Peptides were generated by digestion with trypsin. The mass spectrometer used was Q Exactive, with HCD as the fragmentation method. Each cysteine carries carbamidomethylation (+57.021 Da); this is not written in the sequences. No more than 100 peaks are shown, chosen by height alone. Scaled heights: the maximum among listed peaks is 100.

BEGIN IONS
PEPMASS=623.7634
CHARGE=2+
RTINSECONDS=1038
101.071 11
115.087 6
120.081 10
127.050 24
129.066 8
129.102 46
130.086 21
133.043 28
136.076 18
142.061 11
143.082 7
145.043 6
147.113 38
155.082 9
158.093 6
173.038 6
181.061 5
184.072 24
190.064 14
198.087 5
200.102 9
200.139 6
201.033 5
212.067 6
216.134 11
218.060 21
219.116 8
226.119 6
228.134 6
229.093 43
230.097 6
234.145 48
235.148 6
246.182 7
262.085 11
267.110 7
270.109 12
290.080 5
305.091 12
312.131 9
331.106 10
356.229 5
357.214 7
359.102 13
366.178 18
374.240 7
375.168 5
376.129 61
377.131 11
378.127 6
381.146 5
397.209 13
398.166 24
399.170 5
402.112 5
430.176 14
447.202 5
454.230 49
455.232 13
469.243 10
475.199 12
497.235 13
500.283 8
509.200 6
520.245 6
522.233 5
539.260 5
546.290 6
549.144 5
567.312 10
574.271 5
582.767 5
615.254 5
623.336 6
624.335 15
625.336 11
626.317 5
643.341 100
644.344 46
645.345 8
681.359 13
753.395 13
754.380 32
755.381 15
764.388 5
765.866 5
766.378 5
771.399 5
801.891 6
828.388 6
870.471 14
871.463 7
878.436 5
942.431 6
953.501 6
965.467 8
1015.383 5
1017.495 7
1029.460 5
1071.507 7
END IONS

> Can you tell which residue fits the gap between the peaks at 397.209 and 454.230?
gap=57.021; residue=glycine (G); residue mass=57.021

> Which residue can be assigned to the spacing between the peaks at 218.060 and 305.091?
The residue matching the gap of 87.031 is serine (S), residue mass 87.032.

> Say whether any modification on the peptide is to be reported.
Yes. To be listed: oxidation on M5.

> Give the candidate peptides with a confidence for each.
{"CGSNM[Oxidation]NIGYSK": "almost certain"}

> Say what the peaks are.
129.102 -> y1-H2O, 130.086 -> y1-NH3, 133.043 -> a1, 136.076 -> immonium Y, 147.113 -> y1, 190.064 -> a2, 216.134 -> y2-H2O, 218.060 -> b2, 234.145 -> y2, 235.148 -> y2 isotope, 305.091 -> b3, 375.168 -> int(M[Oxidation]NI), 376.129 -> int(NM[Oxidation]N), 377.131 -> int(NM[Oxidation]N) isotope, 397.209 -> y3, 402.112 -> b4-NH3, 454.230 -> y4, 455.232 -> y4 isotope, 549.144 -> b5-NH3, 567.312 -> y5, 615.254 -> p-NH3++, 681.359 -> y6, 828.388 -> y7, 878.436 -> y8-CH4SO, 942.431 -> y8, 965.467 -> y9-CH4SO, 1029.460 -> y9